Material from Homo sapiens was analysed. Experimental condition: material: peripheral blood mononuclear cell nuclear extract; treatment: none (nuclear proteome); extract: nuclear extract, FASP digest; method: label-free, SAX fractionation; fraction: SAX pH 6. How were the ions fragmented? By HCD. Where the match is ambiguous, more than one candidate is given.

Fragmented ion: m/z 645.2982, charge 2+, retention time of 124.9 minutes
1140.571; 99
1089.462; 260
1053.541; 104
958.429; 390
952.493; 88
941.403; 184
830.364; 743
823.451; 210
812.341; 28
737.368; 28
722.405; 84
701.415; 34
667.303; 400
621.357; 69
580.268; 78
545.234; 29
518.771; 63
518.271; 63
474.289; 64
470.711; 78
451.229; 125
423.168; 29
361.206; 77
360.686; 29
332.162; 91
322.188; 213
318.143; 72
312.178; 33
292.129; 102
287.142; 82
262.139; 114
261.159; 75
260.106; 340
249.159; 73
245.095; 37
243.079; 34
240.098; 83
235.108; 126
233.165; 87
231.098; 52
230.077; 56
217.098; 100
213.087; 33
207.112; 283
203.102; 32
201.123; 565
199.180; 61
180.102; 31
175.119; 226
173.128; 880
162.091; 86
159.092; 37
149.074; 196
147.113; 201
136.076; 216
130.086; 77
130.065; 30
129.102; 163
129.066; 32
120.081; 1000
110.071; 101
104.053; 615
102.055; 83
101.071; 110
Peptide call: SLMQYSEEFR
Match confidence: 99%
PTMs: none; Monoisotopic mass: 1288.5758 Da; Precursor error: +4.7 ppm; Share of listed intensity explained: 66%; Bond coverage: 8 of 9; From protein: Integrin alpha-M (ITGAM, P11215); Position in protein: 188-197; Observed mass: 1288.582 Da; Residues whose order the peaks leave open: S1-L2
Assignments:
- 101.071: immonium Q
- 102.055: immonium E
- 104.053: immonium M
- 120.081: immonium F
- 136.076: immonium Y
- 173.128: a2
- 175.119: y1
- 201.123: b2
- 260.106: int. MQ
- 292.129: int. QY
- 322.188: y2
- 332.162: b3
- 423.168: int. MQY
- 451.229: y3
- 470.711: y7-H2O++
- 545.234: y8++
- 580.268: y4
- 667.303: y5
- 830.364: y6
- 941.403: y7-NH3
- 958.429: y7
- 1089.462: y8